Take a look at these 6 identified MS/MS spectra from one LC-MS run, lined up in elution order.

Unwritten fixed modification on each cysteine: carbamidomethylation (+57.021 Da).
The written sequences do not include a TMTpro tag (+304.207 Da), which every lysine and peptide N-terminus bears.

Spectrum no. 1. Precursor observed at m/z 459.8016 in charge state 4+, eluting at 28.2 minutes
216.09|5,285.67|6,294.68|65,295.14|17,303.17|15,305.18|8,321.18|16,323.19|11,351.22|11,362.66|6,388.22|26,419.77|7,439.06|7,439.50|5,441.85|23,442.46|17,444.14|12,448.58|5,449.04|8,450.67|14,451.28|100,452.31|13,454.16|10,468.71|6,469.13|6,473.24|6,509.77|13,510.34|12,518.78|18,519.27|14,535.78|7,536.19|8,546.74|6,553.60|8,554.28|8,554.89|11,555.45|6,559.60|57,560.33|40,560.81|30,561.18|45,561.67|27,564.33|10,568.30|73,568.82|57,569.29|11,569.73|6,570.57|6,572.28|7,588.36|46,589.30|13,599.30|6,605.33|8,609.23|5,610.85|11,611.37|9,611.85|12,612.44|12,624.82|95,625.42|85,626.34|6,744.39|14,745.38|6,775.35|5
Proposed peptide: KTPTVIHK
Conf.: near certain, 98%
Calculated monoisotopic mass: 1835.1814 Da | Precursor error: -2.3 ppm | Protein: GTP-binding protein 4 (GTPBP4, Q9BZE4) | Organism: Homo sapiens
Ion assignments: 451.28 y1, 588.36 y2, 294.68 y2(2+), 351.22 y3(2+), 518.78 b4(2+), 568.30 b5(2+), 624.82 b6(2+), 559.60 b5-H2O(2+), 452.31 y1 13C, 589.30 y2 13C

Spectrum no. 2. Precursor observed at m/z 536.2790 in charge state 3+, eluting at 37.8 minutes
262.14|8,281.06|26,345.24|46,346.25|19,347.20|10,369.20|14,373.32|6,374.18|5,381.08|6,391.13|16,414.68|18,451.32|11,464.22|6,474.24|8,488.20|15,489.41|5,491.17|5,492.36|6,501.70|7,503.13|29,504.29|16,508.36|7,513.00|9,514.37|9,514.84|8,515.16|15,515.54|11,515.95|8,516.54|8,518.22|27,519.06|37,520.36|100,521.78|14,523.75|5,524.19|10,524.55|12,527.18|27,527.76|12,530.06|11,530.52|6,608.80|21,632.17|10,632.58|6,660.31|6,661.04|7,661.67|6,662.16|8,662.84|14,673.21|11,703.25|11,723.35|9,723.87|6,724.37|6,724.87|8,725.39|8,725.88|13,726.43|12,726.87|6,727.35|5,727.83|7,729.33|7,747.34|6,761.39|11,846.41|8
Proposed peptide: EPESVEQLESR
Conf.: near certain, 99%
Calculated monoisotopic mass: 1605.8171 Da | Precursor error: -1.2 ppm | Protein: Sorting nexin-8 (SNX8, Q9Y5X2) | Organism: Homo sapiens
Ion assignments: 262.14 y2, 391.13 y3, 761.39 y6, 474.24 y8(2+), 660.31 b3, 747.34 b4, 846.41 b5, 488.20 b6(2+), 608.80 b8(2+), 729.33 b4-H2O, 632.17 y5 or a3

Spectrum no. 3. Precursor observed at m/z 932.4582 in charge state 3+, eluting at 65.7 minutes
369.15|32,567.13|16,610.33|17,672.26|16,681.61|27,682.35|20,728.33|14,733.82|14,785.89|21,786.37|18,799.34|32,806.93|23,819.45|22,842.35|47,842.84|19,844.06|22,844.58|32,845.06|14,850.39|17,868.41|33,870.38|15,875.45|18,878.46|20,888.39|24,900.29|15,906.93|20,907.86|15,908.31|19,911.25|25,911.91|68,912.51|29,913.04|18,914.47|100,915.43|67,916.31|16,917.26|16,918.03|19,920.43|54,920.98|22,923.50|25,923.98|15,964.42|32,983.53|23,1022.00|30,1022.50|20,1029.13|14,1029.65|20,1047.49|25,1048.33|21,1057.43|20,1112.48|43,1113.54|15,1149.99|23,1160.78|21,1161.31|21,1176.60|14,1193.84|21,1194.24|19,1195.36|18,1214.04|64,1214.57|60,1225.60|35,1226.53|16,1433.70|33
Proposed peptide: QAVSELDEEQHLEDEELQPPR
Conf.: near certain, 99%
Calculated monoisotopic mass: 2794.3582 Da | Precursor error: -1.9 ppm | Protein: Inner centromere protein (INCENP, Q9NQS7) | Organism: Homo sapiens
Ion assignments: 369.15 y3, 610.33 y5, 868.41 y7, 983.53 y8, 1112.48 y9, 1225.60 y10, 819.45 b5, 1047.49 b7, 1176.60 b8, 1433.70 b10, 785.89 b11(2+), 842.35 b12(2+), 906.93 b13(2+), 964.42 b14(2+), 1029.13 b15(2+), 1149.99 b17(2+), 1214.04 b18(2+), 850.39 y7-H2O, 923.50 y15-H2O(2+), 914.47 b6-H2O, 915.43 b6-H2O 13C, 1048.33 b7 13C, 1113.54 y9 13C, 1226.53 y10 13C

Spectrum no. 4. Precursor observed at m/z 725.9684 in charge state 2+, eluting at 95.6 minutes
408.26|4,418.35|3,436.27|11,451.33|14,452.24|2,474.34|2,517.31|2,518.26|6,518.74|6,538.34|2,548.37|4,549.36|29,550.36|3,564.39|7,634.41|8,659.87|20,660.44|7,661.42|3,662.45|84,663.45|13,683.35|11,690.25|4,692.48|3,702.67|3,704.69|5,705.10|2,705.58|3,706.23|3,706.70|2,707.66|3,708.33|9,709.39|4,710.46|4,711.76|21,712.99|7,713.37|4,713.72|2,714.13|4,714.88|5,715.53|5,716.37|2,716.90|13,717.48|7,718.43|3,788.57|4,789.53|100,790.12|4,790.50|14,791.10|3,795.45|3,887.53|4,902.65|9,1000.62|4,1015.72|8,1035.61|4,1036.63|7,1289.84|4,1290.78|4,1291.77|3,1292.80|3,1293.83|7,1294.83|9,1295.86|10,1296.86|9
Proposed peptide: MLIPQLK
Conf.: near certain, 99%
Calculated monoisotopic mass: 1449.9238 Da | Precursor error: -1.1 ppm | Protein: Mediator of RNA polymerase II transcription subunit 29 (MED29, Q9NX70) | Organism: Homo sapiens
Ion assignments: 451.33 y1, 564.39 y2, 692.48 y3, 789.53 y4, 902.65 y5, 1015.72 y6, 436.27 b1, 549.36 b2, 662.45 b3, 887.53 b5, 1000.62 b6, 408.26 a1, 634.41 a3, 716.90 precursor-H2O(2+), 452.24 y1 13C, 550.36 b2 13C, 663.45 b3 13C

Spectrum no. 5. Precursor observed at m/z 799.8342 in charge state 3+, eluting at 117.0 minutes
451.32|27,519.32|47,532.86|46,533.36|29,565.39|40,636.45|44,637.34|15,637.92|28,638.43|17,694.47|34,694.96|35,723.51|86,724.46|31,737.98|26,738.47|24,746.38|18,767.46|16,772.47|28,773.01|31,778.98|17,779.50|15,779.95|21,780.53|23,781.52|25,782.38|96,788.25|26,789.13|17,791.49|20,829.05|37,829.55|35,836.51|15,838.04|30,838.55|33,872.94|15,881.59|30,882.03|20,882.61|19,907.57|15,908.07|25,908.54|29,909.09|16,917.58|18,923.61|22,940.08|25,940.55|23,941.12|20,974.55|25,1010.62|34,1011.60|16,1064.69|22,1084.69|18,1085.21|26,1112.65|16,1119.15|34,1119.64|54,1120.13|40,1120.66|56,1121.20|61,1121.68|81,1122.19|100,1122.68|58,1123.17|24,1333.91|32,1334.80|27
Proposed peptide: VDLKPLLSSLSANK
Conf.: near certain, 99%
Calculated monoisotopic mass: 2396.4824 Da | Precursor error: -0.7 ppm | Protein: Eukaryotic translation initiation factor 4E transporter (EIF4ENIF1, Q9NRA8) | Organism: Homo sapiens
Ion assignments: 451.32 y1, 565.39 y2, 636.45 y3, 723.51 y4, 836.51 y5, 923.61 y6, 1010.62 y7, 1333.91 y10, 940.08 y12(2+), 519.32 b2, 1064.69 b4, 532.86 b4(2+), 637.92 b6(2+), 694.96 b7(2+), 737.98 b8(2+), 781.52 b9(2+), 838.04 b10(2+), 881.59 b11(2+), 908.07 b12-H2O(2+), 637.34 y3 13C, 724.46 y4 13C, 1011.60 y7 13C, 1334.80 y10 13C

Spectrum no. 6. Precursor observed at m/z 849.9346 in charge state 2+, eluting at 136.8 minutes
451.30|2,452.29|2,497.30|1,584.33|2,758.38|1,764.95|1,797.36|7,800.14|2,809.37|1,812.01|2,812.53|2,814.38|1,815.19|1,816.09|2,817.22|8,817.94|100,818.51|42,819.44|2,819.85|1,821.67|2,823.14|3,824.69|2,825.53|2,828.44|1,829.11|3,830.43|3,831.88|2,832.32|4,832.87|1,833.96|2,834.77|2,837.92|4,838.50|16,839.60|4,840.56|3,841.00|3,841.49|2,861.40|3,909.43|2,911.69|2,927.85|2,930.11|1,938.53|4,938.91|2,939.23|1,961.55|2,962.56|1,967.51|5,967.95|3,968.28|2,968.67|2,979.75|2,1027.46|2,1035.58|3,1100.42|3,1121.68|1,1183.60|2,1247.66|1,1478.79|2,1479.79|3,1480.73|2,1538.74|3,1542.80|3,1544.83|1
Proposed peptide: FM[Oxidation]FDLFQQFR
Conf.: very likely, 90%
Calculated monoisotopic mass: 1697.8560 Da | Precursor error: -0.8 ppm
Ion assignments: 838.50 y6, 1100.42 y8, 861.40 b4, 841.00 precursor-H2O(2+), 839.60 y6 13C

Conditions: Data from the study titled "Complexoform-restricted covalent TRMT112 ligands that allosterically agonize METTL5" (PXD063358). Biological source: Homo sapiens. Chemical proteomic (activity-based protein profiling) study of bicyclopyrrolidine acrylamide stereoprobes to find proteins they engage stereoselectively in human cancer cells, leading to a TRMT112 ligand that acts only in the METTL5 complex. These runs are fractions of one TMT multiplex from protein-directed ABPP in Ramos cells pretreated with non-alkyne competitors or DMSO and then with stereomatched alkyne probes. The sample: strain: Ramos; material: cells; extract: streptavidin enrichment of probe-labelled proteins (protein-directed ABPP); method: TMT multiplex, MS3, Orbitrap; multiplexed conditions: DMSO or competitors FWG-1A, FWG-1B, FWG-2A, FWG-2B (50 µM, 3 h) followed by alkyne probes FWG-3A, FWG-3B, FWG-4A, FWG-4B (10 µM, 1 h); fraction: 01. Enzyme: trypsin. MS2 fragmentation method: CID. MS2 resolution: low (0.5 m/z tolerance).